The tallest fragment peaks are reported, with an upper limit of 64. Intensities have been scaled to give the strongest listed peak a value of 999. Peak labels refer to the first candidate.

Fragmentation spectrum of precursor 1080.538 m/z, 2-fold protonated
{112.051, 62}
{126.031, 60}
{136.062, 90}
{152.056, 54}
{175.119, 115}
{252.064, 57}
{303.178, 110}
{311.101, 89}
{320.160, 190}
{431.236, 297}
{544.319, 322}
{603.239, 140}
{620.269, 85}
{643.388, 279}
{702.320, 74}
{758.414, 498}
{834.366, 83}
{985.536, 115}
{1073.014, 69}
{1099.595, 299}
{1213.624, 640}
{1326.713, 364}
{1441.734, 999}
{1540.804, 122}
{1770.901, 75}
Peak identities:
m/z 175.119: y1
m/z 303.178: y2
m/z 431.236: y3
m/z 544.319: y4
m/z 643.388: y5
m/z 758.414: y6
m/z 985.536: y8
m/z 1099.595: y9
m/z 1213.624: y10
m/z 1326.713: y11
m/z 1441.734: y12
m/z 1540.804: y13
m/z 320.160: b3
m/z 620.269: b6
m/z 834.366: b8
m/z 603.239: b6-NH3
Peptide: YGVANDVDLNNNIDVLQQR
Match probability: 99%
PTMs: none
Calculated mass: 2159.0607 Da
From protein: Tetraspanin (A0A913Y293)
Organism: Exaiptasia diaphana
Residues whose order the peaks leave open: Y1-V3, A4-D6, N12-I13

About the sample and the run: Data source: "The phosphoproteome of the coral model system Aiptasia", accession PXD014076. Source species: Exaiptasia diaphana. The protein sample was treated with trypsin for digestion. Where isotope peaks gave a fragment's charge, it was converted to its singly charged m/z.